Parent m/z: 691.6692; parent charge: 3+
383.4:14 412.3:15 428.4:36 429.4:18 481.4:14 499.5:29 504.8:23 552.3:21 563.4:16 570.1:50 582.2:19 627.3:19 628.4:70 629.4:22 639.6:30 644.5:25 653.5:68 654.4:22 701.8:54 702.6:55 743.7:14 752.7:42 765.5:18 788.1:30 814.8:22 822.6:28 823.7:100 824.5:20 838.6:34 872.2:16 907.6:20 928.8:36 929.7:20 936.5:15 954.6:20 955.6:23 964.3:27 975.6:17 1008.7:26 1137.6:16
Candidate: ASGDKE[-18.0106]TPPAEGEGHEAPIAK (0.30); else ASGD[-18.0106]KETPPAEGEGHEAPIAK (0.25); else ASGDKET[-18.0106]PPAEGEGHEAPIAK (0.20); else AS[-18.0106]GDKETPPAEGEGHEAPIAK (0.15)
Peaks accounted for (top candidate):
428.4  y_4
499.5  y_5
628.4  y_6
765.5  y_7
383.4  y_7^2+
822.6  y_8
1008.7  y_10
504.8  y_10^2+
1137.6  y_11
653.5  y_13^2+
701.8  y_14^2+
752.7  y_15^2+
936.5  b_10
788.1  b_16^2+
823.7  b_17^2+
928.8  b_19^2+
964.3  b_20^2+
481.4  y_5-H2O
644.5  y_13-H2O^2+
552.3  b_6-H2O
872.2  y_17^2+ or b_18^2+
629.4  y_6 M+1

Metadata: The sample originates from Homo sapiens. Experimental condition: strain: MDA-MB-231; material: cells; extract: avidin pulldown of biotinylated proteins. Digestion protease: trypsin. These spectra were measured on LTQ Orbitrap Velos. Fragment m/z values are accurate only to about 0.5.